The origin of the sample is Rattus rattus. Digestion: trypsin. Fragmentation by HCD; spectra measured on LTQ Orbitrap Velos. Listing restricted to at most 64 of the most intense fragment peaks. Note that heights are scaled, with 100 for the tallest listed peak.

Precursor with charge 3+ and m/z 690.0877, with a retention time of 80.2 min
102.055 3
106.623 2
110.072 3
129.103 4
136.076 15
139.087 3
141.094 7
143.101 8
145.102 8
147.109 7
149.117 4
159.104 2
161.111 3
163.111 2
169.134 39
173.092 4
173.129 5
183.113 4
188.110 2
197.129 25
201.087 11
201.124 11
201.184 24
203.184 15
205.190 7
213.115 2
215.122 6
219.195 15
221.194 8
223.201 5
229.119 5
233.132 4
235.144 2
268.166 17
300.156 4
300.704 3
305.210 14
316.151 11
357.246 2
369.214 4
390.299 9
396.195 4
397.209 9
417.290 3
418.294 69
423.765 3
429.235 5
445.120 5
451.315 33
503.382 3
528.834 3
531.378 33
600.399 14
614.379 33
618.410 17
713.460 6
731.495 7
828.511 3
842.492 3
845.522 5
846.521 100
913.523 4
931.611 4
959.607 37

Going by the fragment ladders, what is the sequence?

The precursor m/z of 690.0877 at charge 3+ translates to a neutral mass of 2067.241 Da.

The y series goes from the C-terminus, and its starting value is water plus a proton (19.018):
y1 451.315: +432.297 = K(+304.21)
y2 614.379: +163.064 = Y
y4 842.492: +228.113 = a mass that would fit D + L/I, or E + V, or M + P
y5 913.523: +71.031 = A
Step from the last y ion to MH+: 1154.73 = a gap (residues unknown)

Start at 1.007 (a proton) and follow the b series from the N-terminus:
b1 418.294: +417.287 = L/I with the terminal +304.21
b2 531.378: +113.084 = L/I
b3 618.410: +87.032 = S
b4 731.495: +113.085 = L/I
b5 846.521: +115.026 = D
b6 959.607: +113.086 = L/I

From b 959.607, y 913.523 and the neutral mass: 196.13 = a mass that would fit P + V

That gives [iTRAQ8plex]-LLSLDL[gap 196.13]A[gap 228.113]YK[iTRAQ8plex]; these steps do not settle the rest. Leu and Ile weigh the same, so both are written L.

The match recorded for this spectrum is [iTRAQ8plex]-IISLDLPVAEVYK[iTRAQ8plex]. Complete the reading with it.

PV accounts for the 196.13 gap (calc. 196.121).
EV accounts for the 228.113 gap (calc. 228.111).
Whole peptide: calculated 2067.244 Da, measured 2067.241.

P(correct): 99%
Explained peaks: y1 = 451.315, y2 = 614.379, y4 = 842.492, y5 = 913.523, b1 = 418.294, b2 = 531.378, b3 = 618.410, b4 = 731.495, b5 = 846.521, b6 = 959.607, b3-H2O = 600.399, b5-H2O = 828.511, a1 = 390.299, a2 = 503.382, a6 = 931.611, int(PV-CO) = 169.134, int(AE-CO) = 173.092, int(IS-CO) = 173.129, int(IS-H2O) = 183.113, int(PV) = 197.129, int(AE) = 201.087, int(IS) = 201.124, int(LD) = 229.119, int(PVA) = 268.166, int(VAE) = 300.156, int(SLD) = 316.151, int(PVAE) = 397.209, int(ISLD) = 429.235, E immonium = 102.055, Y immonium = 136.076, tag ion = 305.210